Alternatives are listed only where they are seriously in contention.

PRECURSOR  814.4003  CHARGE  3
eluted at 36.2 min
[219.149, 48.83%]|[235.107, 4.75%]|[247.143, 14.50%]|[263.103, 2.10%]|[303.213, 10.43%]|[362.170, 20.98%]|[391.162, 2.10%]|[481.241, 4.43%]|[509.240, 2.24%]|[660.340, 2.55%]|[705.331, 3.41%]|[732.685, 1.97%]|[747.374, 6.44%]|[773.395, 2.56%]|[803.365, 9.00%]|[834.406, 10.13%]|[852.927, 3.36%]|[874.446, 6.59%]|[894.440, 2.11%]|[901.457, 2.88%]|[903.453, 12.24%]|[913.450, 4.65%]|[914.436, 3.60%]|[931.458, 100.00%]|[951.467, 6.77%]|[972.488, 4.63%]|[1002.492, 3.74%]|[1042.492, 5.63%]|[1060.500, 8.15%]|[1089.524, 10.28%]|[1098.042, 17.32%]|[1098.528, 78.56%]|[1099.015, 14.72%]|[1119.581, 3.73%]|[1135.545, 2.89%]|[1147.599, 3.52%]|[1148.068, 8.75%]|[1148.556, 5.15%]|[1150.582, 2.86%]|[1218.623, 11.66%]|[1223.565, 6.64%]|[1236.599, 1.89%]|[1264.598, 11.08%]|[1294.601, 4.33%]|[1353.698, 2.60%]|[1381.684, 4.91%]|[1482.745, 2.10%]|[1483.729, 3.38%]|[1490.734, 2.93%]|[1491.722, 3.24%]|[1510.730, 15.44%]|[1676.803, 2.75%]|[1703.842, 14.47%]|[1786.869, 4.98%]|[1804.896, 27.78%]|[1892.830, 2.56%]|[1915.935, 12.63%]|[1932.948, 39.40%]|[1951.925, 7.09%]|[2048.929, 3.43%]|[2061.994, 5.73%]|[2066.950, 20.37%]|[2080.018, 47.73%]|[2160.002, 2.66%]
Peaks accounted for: y2+ +RK = 303.21, y5+ +NQD = 660.34, y6+ +S = 747.37, y7+ +S = 834.41, y8+ +P = 931.46, y9+ +E = 1060.50, y10+ +Y = 1223.57, y11+ +A = 1294.60, y13+ +PV = 1490.73, y15+ +GR = 1703.84, y16+ +T = 1804.90, y17+ +Q = 1932.95, y18+ +F = 2080.02, b2+ +FV = 247.14, b3+ +D = 362.17, b4+ +F = 509.24, b8+ = 951.47, b11+ +PVA = 1218.62, b12+ +Y = 1381.68, b13+ +E = 1510.73, y8-H2O+ = 913.45, y8-NH3+ = 914.44, y9-H2O+ = 1042.49, y16-H2O+ = 1786.87, y16-NH3++ = 894.44, y17-NH3+ = 1915.94, y18-H2O+ = 2061.99, b15-H2O+ = 1676.80, a2+ = 219.15, a4+ = 481.24, a12+ = 1353.70, a13+ = 1482.75, int. AY = 235.11, int. DF = 263.10, int. DFQ = 391.16
Sequence: FVDFQTGRPVAYEPSSNQDRK
Conf.: 99%
Also possible: none found
Bond coverage: 14 of 20 | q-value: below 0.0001 | Observed mass: 2440.179 Da | Residues whose order the peaks leave open: F1-V2, G7-R8, P9-V10, N17-D19, R20-K21

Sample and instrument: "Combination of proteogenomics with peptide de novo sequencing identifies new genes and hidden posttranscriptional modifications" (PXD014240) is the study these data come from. Taxonomy: Sordaria macrospora. Sample details: strain: R19027 (wild type); genotype: wild type; genome: PRJNA391581; material: mycelium; time: 7 days; medium: BMM liquid medium; method: trypsin digestion, pH 8. The peptides come from proteins digested with trypsin.